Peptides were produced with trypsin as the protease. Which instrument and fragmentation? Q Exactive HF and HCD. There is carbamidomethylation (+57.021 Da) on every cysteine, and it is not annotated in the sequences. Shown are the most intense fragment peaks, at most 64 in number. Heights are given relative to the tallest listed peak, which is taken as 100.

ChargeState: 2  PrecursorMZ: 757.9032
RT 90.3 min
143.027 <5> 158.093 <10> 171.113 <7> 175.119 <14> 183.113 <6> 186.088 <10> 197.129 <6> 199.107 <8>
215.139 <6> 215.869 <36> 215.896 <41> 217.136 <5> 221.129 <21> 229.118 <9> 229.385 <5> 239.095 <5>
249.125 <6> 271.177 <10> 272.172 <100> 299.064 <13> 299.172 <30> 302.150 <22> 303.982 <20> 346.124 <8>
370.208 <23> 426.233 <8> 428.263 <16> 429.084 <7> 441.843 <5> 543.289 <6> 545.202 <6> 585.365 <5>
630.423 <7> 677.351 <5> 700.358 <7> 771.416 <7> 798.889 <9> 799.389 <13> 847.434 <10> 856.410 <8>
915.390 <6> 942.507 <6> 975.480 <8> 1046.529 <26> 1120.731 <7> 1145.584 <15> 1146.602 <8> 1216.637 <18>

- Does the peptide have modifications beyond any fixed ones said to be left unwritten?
  The answer is no.

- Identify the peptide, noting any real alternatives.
  NALAVAQFLEADPR, 0.99

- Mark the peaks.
  272.172,y2
299.172,b3
1046.529,y9
370.208,b4
1216.637,y11
1145.584,y10
175.119,y1
271.177,a3
847.434,y7
186.088,b2
158.093,a2
975.480,y8
700.358,y6
171.113,int AV

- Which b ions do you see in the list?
  b2, b3 and b4.

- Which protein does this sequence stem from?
  Cystathionase (Cystathionine gamma-lyase), like isoform X1 (cthl, A0AC58JR39), residues 275 to 288.

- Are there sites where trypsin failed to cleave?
  None.